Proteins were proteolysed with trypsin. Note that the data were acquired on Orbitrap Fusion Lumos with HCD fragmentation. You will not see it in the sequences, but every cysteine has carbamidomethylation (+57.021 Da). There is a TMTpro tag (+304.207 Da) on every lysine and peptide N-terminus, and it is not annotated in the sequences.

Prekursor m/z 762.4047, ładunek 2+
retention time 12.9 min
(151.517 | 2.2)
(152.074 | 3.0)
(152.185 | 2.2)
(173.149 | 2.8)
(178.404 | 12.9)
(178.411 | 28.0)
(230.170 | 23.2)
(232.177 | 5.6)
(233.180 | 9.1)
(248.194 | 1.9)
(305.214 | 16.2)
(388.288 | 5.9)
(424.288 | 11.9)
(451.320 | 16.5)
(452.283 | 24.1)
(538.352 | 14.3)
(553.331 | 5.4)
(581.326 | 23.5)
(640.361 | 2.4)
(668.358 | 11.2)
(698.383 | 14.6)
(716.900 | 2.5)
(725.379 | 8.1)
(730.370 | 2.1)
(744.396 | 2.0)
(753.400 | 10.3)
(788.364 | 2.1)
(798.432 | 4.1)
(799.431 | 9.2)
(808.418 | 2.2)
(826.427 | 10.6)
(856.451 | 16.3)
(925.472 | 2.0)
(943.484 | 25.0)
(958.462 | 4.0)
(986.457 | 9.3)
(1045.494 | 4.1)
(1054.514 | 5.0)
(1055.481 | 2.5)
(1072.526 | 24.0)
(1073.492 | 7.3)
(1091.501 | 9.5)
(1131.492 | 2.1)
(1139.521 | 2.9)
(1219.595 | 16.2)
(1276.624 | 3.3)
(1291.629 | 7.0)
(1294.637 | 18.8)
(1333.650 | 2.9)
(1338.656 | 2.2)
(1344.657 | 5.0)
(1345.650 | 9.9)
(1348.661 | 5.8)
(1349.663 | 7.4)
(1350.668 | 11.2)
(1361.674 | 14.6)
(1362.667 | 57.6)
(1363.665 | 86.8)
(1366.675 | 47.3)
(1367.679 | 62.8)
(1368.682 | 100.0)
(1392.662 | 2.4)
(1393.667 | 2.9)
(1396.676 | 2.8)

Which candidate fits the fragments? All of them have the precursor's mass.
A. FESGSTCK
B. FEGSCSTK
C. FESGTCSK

(C)

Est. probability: 99%
Annotation:
305.214,whole tag
424.288,a1
451.320,y1
452.283,b1
538.352,y2
553.331,a2
581.326,b2
640.361,a3
668.358,b3
698.383,y3
725.379,b4
753.400,precursor-H2O++
798.432,a5
799.431,y4
808.418,b5-H2O
826.427,b5
856.451,y5
925.472,y6-H2O
943.484,y6
958.462,a6
986.457,b6
1045.494,a7
1054.514,y7-H2O
1055.481,b7-H2O
1072.526,y7
1073.492,b7